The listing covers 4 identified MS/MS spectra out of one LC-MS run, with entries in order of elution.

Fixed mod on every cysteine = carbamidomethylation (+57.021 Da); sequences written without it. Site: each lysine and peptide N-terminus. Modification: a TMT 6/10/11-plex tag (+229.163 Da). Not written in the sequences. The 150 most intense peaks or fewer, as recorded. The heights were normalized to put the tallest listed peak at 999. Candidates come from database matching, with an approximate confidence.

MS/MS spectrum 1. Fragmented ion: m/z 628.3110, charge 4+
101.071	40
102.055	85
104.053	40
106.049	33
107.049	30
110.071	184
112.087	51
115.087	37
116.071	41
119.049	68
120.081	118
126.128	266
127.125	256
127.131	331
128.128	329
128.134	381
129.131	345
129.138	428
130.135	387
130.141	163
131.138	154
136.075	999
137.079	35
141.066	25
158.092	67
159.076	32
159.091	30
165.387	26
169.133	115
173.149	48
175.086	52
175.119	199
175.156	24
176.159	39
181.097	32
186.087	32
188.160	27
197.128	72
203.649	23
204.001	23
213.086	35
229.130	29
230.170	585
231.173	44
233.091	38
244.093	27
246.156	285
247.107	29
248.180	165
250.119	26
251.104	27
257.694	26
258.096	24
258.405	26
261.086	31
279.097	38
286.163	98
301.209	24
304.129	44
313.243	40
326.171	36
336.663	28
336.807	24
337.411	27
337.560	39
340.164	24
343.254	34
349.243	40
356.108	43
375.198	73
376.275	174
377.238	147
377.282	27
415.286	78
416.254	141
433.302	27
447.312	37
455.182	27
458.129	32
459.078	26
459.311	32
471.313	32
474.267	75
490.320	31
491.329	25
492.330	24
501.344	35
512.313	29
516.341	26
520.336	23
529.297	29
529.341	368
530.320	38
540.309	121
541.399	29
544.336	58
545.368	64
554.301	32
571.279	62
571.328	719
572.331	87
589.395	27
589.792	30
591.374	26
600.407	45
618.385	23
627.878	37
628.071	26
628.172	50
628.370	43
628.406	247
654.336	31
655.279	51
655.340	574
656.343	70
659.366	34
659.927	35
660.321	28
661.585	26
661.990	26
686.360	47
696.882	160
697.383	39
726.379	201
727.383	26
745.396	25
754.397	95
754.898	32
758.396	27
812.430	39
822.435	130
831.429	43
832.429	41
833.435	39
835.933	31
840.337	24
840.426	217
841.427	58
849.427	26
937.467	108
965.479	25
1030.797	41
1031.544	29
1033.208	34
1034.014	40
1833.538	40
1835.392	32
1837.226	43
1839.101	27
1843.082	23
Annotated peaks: immonium E = 102.055 | immonium R-NH3 = 112.087 | immonium F = 120.081 | reporter = 126.128 | reporter = 127.125 | reporter = 127.131 | reporter = 128.128 | reporter = 128.134 | reporter = 129.131 | reporter = 129.138 | reporter = 130.135 | reporter = 130.141 | reporter = 131.138 | immonium Y = 136.075 | immonium Y M+1 = 137.079 | y1-NH3 = 158.092 | y1 = 175.119 | y2-NH3 = 229.130 | y2 = 246.156 | y5(2+) = 286.163 | a1 = 349.243 | y3 = 375.198 | b1 = 377.238 | y4 = 474.267 | a2 = 512.313 | int(DGK) = 530.320 | b2 = 540.309 | int(GKE) = 544.336 | y5-NH3 = 554.301 | y5 = 571.328 | y5 M+1 = 572.331 | b3 = 655.340 | b3 M+1 = 656.343 | y9-H2O(2+) = 659.366 | y6 = 686.360 | y10(2+) = 696.882 | y10(2+) M+1 = 697.383 | b4 = 726.379 | b4 M+1 = 727.383 | y11-H2O(2+) = 745.396 | y11(2+) = 754.397 | y11(2+) M+1 = 754.898 | b9-NH3(2+) = 758.396 | a5 = 812.430 | b10-H2O(2+) = 822.435 | b10(2+) = 831.429 | y12(2+) = 835.933 | b5 = 840.426 | b5 M+1 = 841.427 | y7 = 849.427
Interpretation: FYDANYDGKEYDPVEAR
Est. probability: 99%
Modifications: only the fixed ones
Monoisotopic mass: 2509.2167 Da
Bond coverage: 14 of 16
From protein: Microtubule-associated protein RP/EB family member 2 (Mapre2, Q8R001)

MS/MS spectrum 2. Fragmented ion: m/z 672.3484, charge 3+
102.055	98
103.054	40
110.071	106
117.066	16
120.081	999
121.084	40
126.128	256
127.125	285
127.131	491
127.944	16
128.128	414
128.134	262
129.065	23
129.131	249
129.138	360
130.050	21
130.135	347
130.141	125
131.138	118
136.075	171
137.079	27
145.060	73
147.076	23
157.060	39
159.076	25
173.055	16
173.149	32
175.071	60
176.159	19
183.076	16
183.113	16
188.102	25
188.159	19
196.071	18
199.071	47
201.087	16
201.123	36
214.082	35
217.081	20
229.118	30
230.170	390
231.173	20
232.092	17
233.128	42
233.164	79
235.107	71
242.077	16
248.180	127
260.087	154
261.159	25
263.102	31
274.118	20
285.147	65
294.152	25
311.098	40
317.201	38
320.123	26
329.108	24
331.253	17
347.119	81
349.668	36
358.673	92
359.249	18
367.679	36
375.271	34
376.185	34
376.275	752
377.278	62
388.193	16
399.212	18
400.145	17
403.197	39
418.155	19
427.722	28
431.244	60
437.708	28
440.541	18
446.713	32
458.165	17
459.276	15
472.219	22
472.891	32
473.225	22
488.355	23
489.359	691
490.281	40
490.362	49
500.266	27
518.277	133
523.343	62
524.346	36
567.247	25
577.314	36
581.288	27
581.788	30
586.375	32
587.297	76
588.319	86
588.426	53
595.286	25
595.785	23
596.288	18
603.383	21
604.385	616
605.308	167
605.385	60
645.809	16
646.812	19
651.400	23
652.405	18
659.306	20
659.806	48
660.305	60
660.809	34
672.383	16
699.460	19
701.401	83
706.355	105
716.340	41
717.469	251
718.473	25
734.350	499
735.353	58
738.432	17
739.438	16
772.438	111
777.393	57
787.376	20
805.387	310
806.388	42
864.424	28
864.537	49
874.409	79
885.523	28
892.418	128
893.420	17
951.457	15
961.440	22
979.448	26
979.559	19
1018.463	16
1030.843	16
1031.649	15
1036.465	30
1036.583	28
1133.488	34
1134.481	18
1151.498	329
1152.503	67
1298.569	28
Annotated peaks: immonium E = 102.055 | int(SG-CO) = 117.066 | immonium F = 120.081 | immonium F M+1 = 121.084 | reporter = 126.128 | reporter = 127.125 | reporter = 127.131 | reporter = 128.128 | reporter = 128.134 | reporter = 129.131 | reporter = 129.138 | reporter = 130.135 | reporter = 130.141 | reporter = 131.138 | int(SG) = 145.060 | int(SS-CO) = 147.076 | int(SS-H2O) = 157.060 | int(AS) = 159.076 | int(GD) = 173.055 | int(SS) = 175.071 | int(EA-H2O) = 183.076 | int(SE-H2O) = 199.071 | int(EA) = 201.087 | int(LD-CO) = 201.123 | int(SSG-H2O) = 214.082 | int(SE) = 217.081 | int(LD) = 229.118 | tag ion = 230.170 | tag ion M+1 = 231.173 | int(SSG) = 232.092 | int(FL-CO) = 233.164 | int(DF-CO) = 235.107 | int(SGD-H2O) = 242.077 | int(SGD) = 260.087 | int(FL) = 261.159 | int(DF) = 263.102 | b1 = 317.201 | int(GDF) = 320.123 | int(SSGD) = 347.119 | y1-NH3 = 359.249 | int(DFL) = 376.185 | y1 = 376.275 | y1 M+1 = 377.278 | int(NSSE) = 418.155 | b2 = 431.244 | y2 = 489.359 | y6(2+) = 490.281 | y2 M+1 = 490.362 | b3-H2O = 500.266 | b3 = 518.277 | a4 = 577.314 | y3-H2O = 586.375 | b4-H2O = 587.297 | y3 = 604.385 | b4 = 605.308 | y3 M+1 = 605.385 | y4-H2O = 699.460 | a5 = 706.355 | b5-H2O = 716.340 | y4 = 717.469 | y4 M+1 = 718.473 | b5 = 734.350 | b5 M+1 = 735.353 | a6 = 777.393 | b6-H2O = 787.376 | b6 = 805.387 | b6 M+1 = 806.388 | a7 = 864.424 | y5 = 864.537 | b7-H2O = 874.409 | b7 = 892.418 | b7 M+1 = 893.420 | a8 = 951.457 | b8-H2O = 961.440 | b8 = 979.448 | y6 = 979.559 | b9-H2O = 1018.463 | b9 = 1036.465 | y7 = 1036.583 | b10-H2O = 1133.488 | b10 = 1151.498 | b10 M+1 = 1152.503 | b11 = 1298.569
Interpretation: SNSSEASSGDFLDLK
Est. probability: 99%
Modifications: only the fixed ones
Monoisotopic mass: 2014.0261 Da
Bond coverage: 14 of 14
From protein: Jupiter microtubule associated homolog 1 (Jpt1, P97825)

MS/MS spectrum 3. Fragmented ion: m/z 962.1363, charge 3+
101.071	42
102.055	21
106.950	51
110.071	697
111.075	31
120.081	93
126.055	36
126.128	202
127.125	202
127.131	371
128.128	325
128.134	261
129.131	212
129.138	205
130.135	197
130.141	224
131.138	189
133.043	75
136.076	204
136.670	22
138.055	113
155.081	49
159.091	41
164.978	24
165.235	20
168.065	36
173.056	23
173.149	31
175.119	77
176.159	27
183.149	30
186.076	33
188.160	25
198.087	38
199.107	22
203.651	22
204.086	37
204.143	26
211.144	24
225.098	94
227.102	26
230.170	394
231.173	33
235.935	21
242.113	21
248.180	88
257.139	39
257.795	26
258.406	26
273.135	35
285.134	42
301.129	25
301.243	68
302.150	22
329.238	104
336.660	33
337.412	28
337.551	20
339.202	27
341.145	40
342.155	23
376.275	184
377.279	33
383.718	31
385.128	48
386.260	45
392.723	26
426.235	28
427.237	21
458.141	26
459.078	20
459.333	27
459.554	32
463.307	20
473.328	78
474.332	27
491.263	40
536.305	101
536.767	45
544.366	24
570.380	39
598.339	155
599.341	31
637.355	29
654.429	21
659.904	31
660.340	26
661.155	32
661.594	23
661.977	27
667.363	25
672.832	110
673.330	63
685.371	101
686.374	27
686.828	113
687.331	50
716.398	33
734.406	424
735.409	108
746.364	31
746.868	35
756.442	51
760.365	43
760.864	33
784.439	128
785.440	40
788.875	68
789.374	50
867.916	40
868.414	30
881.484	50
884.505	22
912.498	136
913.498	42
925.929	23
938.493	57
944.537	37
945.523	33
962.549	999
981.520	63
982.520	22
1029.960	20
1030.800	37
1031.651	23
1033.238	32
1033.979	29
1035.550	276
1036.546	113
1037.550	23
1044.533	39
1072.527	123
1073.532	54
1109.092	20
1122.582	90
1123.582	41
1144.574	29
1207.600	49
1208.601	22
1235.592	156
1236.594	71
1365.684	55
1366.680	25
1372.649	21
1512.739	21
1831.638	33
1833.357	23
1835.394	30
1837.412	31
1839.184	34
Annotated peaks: immonium Q = 101.071 | immonium H = 110.071 | immonium H M+1 = 111.075 | immonium F = 120.081 | reporter = 126.128 | reporter = 127.125 | reporter = 127.131 | reporter = 128.128 | reporter = 128.134 | reporter = 129.131 | reporter = 129.138 | reporter = 130.135 | reporter = 130.141 | reporter = 131.138 | immonium C(cam) = 133.043 | immonium Y = 136.076 | int(GP) = 155.081 | immonium W = 159.091 | int(PT) = 199.107 | tag ion = 230.170 | tag ion M+1 = 231.173 | int(SPG) = 242.113 | int(HF-CO) = 257.139 | int(YH-CO) = 273.135 | int(HF) = 285.134 | int(YH) = 301.129 | a1 = 301.243 | int(PGF) = 302.150 | b1 = 329.238 | int(HFG) = 342.155 | y1 = 376.275 | y1 M+1 = 377.279 | b2 = 386.260 | y2 = 536.305 | b4 = 598.339 | b4 M+1 = 599.341 | y3 = 637.355 | b5-H2O = 667.363 | b5 = 685.371 | b5 M+1 = 686.374 | b10(2+) = 686.828 | b10(2+) M+1 = 687.331 | y4-H2O = 716.398 | y4 = 734.406 | y4 M+1 = 735.409 | a6 = 756.442 | b11(2+) = 760.365 | b11(2+) M+1 = 760.864 | b6 = 784.439 | b6 M+1 = 785.440 | b12(2+) = 788.875 | b12(2+) M+1 = 789.374 | a7 = 884.505 | b7 = 912.498 | b7 M+1 = 913.498 | y6 = 938.493 | y7 = 1035.550 | y7 M+1 = 1036.546 | y7 M+2 = 1037.550 | a8 = 1044.533 | b8 = 1072.527 | b8 M+1 = 1073.532 | y8 = 1122.582 | y8 M+1 = 1123.582 | a9 = 1207.600 | a9 M+1 = 1208.601 | b9 = 1235.592 | b9 M+1 = 1236.594 | y10 = 1365.684 | y10 M+1 = 1366.680 | b10 = 1372.649 | y11 = 1512.739
Interpretation: VGPDSVQCYHFGWSPGFPTCK
Est. probability: 99%
Modifications: only the fixed ones
Monoisotopic mass: 2883.3878 Da
Bond coverage: 18 of 20
From protein: Complement factor H (Cfh, P06909)

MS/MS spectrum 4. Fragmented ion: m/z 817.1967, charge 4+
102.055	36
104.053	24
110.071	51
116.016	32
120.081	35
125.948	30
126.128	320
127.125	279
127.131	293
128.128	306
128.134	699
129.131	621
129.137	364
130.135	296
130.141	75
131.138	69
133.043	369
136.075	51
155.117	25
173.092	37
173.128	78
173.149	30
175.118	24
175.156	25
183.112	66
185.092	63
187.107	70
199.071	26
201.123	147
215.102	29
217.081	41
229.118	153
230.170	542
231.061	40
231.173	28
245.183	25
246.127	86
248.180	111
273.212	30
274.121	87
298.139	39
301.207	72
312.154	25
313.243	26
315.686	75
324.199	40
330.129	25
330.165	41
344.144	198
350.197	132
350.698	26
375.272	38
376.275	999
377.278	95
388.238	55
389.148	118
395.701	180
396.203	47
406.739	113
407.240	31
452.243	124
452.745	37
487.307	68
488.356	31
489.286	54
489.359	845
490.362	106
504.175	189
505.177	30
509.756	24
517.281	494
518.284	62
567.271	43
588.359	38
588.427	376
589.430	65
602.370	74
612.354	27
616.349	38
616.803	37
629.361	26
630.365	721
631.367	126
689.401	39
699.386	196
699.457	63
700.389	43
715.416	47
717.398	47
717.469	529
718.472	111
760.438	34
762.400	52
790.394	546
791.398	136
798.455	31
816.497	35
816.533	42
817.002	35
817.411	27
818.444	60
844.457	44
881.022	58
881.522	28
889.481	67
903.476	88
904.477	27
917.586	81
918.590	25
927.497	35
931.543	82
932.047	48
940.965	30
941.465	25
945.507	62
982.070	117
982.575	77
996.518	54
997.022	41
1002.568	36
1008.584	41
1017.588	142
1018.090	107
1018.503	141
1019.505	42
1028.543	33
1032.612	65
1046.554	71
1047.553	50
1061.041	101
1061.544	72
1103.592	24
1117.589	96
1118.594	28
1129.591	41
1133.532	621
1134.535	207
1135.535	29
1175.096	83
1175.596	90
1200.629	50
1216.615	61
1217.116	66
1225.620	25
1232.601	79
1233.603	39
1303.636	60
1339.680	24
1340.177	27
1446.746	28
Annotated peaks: immonium E = 102.055 | reporter = 126.128 | reporter = 127.125 | reporter = 127.131 | reporter = 128.128 | reporter = 128.134 | reporter = 129.131 | reporter = 129.137 | reporter = 130.135 | reporter = 130.141 | reporter = 131.138 | immonium C(cam) = 133.043 | int(AT) = 173.092 | int(TV-CO) = 173.128 | int(TV-H2O) = 183.112 | int(DV-CO) = 187.107 | int(SE-H2O) = 199.071 | int(TV) = 201.123 | int(DV) = 215.102 | int(SE) = 217.081 | int(LD) = 229.118 | tag ion = 230.170 | int(DD) = 231.061 | tag ion M+1 = 231.173 | y2(2+) = 245.183 | int(IC-CO) = 246.127 | a1 = 273.212 | int(IC) = 274.121 | b1 = 301.207 | int(SEI-H2O) = 312.154 | int(DDV) = 330.129 | int(SEI) = 330.165 | int(LDD) = 344.144 | y1 = 376.275 | y1 M+1 = 377.278 | b2 = 388.238 | int(CLD) = 389.148 | int(EK) = 487.307 | a3 = 489.286 | y2 = 489.359 | y2 M+1 = 490.362 | int(CLDD) = 504.175 | int(CLDD) M+1 = 505.177 | b3 = 517.281 | b3 M+1 = 518.284 | y3 = 588.427 | y3 M+1 = 589.430 | a4 = 602.370 | b4-H2O = 612.354 | int(EKE) = 616.349 | y9-NH3(2+) = 629.361 | b4 = 630.365 | b4 M+1 = 631.367 | int(TTEK) = 689.401 | y4-H2O = 699.457 | int(KELD) = 715.416 | int(TEKE) = 717.398 | y4 = 717.469 | y4 M+1 = 718.472 | a5 = 762.400 | b5 = 790.394 | b5 M+1 = 791.398 | y11(2+) = 881.022 | y11(2+) M+1 = 881.522 | b6 = 903.476 | b6 M+1 = 904.477 | y6 = 917.586 | y6 M+1 = 918.590 | y12(2+) = 931.543 | y12(2+) M+1 = 932.047 | y13(2+) = 982.070 | y13(2+) M+1 = 982.575 | b14(2+) = 996.518 | b14(2+) M+1 = 997.022 | y14-H2O(2+) = 1008.584 | y14(2+) = 1017.588 | y14(2+) M+1 = 1018.090 | b7 = 1018.503 | b7 M+1 = 1019.505 | y7 = 1032.612 | b15(2+) = 1061.041 | b15(2+) M+1 = 1061.544 | b16(2+) = 1117.589 | b8 = 1133.532 | b8 M+1 = 1134.535 | b8 M+2 = 1135.535 | b17(2+) = 1175.096 | b17(2+) M+1 = 1175.596 | b18-H2O(2+) = 1216.615 | b18-H2O(2+) M+1 = 1217.116 | b18(2+) = 1225.620 | b9 = 1232.601 | b9 M+1 = 1233.603 | b10 = 1303.636 | b20(2+) = 1339.680 | b20(2+) M+1 = 1340.177
Interpretation: ASEICLDDVATTEKELDTVEVLK
Est. probability: 99%
Modifications: only the fixed ones
Monoisotopic mass: 3264.7619 Da
Bond coverage: 21 of 22
From protein: Nischarin (Nisch, Q80TM9)

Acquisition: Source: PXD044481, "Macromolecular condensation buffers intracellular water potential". Taxon: Mus musculus. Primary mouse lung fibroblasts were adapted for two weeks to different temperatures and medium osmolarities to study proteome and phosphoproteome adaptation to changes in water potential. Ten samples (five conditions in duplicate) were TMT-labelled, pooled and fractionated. Recorded for this sample: material: primary lung fibroblasts; tmt channels: control, hypoosmotic, hyperosmotic, low temperature, high temperature (duplicates) mixed in one run. The proteins were cleaved with trypsin. Note that the data were acquired on Q Exactive with HCD fragmentation.